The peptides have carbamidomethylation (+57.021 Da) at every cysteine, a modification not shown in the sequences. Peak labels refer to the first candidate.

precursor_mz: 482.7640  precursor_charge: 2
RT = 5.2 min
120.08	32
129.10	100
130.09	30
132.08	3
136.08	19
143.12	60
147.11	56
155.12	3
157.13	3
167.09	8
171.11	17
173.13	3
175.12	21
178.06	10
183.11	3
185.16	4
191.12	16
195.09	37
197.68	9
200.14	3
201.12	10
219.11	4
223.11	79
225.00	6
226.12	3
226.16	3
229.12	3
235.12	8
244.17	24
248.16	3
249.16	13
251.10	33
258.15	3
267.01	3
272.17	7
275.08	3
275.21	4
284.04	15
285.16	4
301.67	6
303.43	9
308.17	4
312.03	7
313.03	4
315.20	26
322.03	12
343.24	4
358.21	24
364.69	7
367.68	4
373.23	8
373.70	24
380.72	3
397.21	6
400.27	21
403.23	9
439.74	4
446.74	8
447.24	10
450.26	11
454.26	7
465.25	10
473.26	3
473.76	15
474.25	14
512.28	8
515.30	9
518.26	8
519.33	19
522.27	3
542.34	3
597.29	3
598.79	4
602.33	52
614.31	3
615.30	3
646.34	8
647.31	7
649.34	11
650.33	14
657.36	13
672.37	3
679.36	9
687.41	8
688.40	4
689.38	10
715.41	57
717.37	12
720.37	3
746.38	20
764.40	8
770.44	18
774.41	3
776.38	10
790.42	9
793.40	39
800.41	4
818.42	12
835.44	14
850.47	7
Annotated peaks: 147.11 = y1 +K, 315.20 = y3 +PA, 542.34 = y5 +VQ, 657.36 = y6 +D, 770.44 = y7 +L, 454.26 = y8 2+ +H, 195.09 = b2 +GH, 308.17 = b3 +L, 522.27 = b5 +DV, 650.33 = b6 +Q, 818.42 = b8 +PA, 129.10 = y1-H2O, 130.09 = y1-NH3, 200.14 = y2-H2O, 201.12 = y2-NH3, 800.41 = b8-H2O, 167.09 = a2, 790.42 = a8, 473.76 = parent-H2O 2+, 474.25 = parent-NH3 2+, 465.25 = int(HLDV)
Ranking: {"GHLDVQPAK": 0.99}
Formula: C42H69N13O13; Monoisotopic mass: 963.5138 Da; Explained intensity: 30%; Source protein: Cytosolic non-specific dipeptidase (Cndp2, A0A2B4SS21); Position in protein: 101-109; Neutral mass: 963.513 Da; Specificity: one end was not made by the enzyme

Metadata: Peptides were produced with trypsin as the protease. Fragmentation: HCD.